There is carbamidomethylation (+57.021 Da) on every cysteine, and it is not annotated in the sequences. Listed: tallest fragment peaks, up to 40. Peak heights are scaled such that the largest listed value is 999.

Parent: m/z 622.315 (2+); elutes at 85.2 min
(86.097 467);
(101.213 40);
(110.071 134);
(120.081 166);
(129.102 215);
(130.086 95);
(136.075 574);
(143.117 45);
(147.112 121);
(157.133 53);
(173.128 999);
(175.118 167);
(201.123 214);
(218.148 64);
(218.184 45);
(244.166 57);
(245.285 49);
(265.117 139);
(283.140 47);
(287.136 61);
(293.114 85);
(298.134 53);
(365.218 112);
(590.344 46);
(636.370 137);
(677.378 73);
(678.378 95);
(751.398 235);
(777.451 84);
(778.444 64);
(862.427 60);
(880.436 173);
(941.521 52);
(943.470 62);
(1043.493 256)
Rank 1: SIYEDTGIFAK
Estimated probability: 99%
Modified residues: none
Intensity explained: 77%
Backbone bonds with an ion: 7 of 10
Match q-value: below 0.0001
Source protein: Deoxyadenosine/deoxycytidine kinase (BATR1942_18680, A0ABM5M3I4)
Protein positions: 89-99
Organism: Bacillus atrophaeus
Neutral mass: 1242.615 Da
Assigned peaks: imm L/I = 86.10, imm F = 120.08, y1-H2O = 129.10, y1-NH3 = 130.09, imm Y = 136.08, y1 = 147.11, a2 = 173.13, b2 = 201.12, y2 = 218.15, int YE-CO = 265.12, int YE = 293.11, y3 = 365.22, y6 = 636.37, y7 = 751.40, y8-H2O = 862.43, y8 = 880.44, y9 = 1043.49

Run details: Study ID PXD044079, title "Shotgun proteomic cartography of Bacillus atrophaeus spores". Taxonomy: Bacillus atrophaeus ATCC 9372. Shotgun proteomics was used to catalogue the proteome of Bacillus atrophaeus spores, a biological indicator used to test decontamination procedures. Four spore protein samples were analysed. Recorded for this sample: strain: ATCC 9372; material: spores; extract: SDS-PAGE single band, trypsin digest. Protein cleavage by trypsin. The data come from Q Exactive HF.